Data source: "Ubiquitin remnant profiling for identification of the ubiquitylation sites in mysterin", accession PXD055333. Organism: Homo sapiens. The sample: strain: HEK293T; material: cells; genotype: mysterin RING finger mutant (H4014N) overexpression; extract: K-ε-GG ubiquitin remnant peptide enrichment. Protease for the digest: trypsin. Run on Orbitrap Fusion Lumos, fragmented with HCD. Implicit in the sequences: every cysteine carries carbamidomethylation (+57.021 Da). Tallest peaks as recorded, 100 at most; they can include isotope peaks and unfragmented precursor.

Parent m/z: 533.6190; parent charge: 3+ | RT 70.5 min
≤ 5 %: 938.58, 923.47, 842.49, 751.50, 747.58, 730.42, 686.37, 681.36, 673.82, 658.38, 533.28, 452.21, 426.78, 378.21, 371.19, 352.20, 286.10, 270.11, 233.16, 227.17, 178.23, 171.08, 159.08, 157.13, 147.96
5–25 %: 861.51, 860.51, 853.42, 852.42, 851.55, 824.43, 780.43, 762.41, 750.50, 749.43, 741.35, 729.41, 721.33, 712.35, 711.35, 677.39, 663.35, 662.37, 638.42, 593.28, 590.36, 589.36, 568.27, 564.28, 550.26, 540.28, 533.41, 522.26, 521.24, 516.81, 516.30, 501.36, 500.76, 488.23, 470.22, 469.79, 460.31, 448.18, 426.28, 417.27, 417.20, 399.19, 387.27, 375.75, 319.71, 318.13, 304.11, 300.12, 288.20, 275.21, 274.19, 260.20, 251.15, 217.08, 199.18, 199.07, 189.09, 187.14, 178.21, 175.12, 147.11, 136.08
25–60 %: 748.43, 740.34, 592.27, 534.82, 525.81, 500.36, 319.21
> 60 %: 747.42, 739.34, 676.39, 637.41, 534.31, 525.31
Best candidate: K(gg)YDAFLASESLIK (high)
Elemental formula: C73H115N17O23
Share of listed intensity explained: 48%
Backbone bonds with an ion: 10 of 12
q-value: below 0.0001
Protein match: Large ribosomal subunit protein uL1 (RPL10A, P62906)
Location: 106-118
Annotation:
- 136.08: Y immonium
- 147.11: y1
- 159.08: int(AS)
- 187.14: y3²⁺
- 189.09: int(SE-CO)
- 199.07: int(SE-H2O)
- 199.18: int(LI-CO)
- 217.08: int(SE)
- 227.17: int(LI)
- 260.20: y2
- 286.10: int(SES-H2O)
- 304.11: int(SES)
- 378.21: a2
- 417.20: int(SESL)
- 460.31: y4
- 521.24: b3
- 564.28: a4
- 589.36: y5
- 590.36: y5 13C
- 592.27: b4
- 593.28: b4 13C
- 658.38: y6-H2O
- 676.39: y6
- 677.39: y6 13C
- 711.35: a5
- 712.35: a5 13C
- 721.33: b5-H2O
- 729.41: y7-H2O
- 730.42: y7-H2O 13C
- 739.34: b5
- 740.34: b5 13C
- 741.35: b5 13C2
- 747.42: y7
- 748.43: y7 13C
- 749.43: y7 13C2
- 824.43: a6
- 842.49: y8-H2O
- 852.42: b6
- 853.42: b6 13C
- 860.51: y8
- 861.51: y8 13C
- 923.47: b7